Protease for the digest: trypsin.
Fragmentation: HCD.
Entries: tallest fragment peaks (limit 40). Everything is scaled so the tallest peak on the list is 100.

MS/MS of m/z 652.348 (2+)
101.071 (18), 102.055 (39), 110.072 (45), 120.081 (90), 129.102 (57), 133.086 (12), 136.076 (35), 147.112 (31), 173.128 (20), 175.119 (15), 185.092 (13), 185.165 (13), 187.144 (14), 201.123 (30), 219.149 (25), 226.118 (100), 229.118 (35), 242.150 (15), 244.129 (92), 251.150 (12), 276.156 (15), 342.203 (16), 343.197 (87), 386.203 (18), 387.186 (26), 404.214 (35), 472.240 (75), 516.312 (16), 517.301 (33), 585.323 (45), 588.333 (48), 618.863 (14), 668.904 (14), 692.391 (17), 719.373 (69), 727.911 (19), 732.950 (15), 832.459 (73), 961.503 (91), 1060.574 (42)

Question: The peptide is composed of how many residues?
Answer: The peptide is 11 residues long.

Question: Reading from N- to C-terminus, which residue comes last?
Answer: K, that is, lysine.

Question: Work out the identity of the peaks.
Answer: 147.11 y1, 276.16 y2, 404.21 y3, 517.30 y4, 588.33 y5, 719.37 y6, 832.46 y7, 961.50 y8, 1060.57 y9, 244.13 b2, 343.20 b3, 472.24 b4, 585.32 b5, 129.10 y1-H2O, 386.20 y3-H2O, 387.19 y3-NH3, 226.12 b2-H2O, 201.12 VE-CO internal, 229.12 VE internal, 242.15 IQ internal, 342.20 IVE internal, 101.07 imm Q, 102.06 imm E

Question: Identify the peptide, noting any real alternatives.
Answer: [+43.0058]-SIVELMAIQEK - very strong, 99%